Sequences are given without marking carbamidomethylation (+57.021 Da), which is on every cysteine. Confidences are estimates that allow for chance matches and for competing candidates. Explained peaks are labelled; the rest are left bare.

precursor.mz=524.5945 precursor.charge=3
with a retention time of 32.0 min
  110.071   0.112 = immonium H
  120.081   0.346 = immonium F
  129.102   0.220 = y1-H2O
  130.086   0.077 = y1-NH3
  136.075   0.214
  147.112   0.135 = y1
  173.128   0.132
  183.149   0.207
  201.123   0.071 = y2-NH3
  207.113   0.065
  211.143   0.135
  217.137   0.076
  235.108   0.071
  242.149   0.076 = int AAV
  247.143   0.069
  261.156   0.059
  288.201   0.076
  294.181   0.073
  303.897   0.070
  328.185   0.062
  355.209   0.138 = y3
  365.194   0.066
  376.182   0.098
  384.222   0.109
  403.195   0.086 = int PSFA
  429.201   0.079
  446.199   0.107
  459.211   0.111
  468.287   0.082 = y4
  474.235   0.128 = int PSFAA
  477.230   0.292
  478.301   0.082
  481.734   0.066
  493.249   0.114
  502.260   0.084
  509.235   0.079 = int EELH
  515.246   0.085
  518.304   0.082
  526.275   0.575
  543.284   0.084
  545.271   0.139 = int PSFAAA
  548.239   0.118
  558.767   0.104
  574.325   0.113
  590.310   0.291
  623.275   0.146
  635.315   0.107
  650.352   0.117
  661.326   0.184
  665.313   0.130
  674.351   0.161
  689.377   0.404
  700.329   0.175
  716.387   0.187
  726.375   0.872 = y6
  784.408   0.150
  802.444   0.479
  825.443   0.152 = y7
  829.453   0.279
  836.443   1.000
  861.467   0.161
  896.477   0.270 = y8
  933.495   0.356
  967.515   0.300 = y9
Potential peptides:
1. SDPSFAAAVEELHAK	0.99
Modifications: none
Mass error: -0.7 ppm
Protein: Acyltransferase (PPAR00522_LOCUS17461, A0A7S0YRY4)
Order taken from the database: S1-A6, H13-A14

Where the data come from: Sample organism: Polytomella sp. SAG 198.80. Proteins were digested with trypsin. Recorded on Q Exactive HF.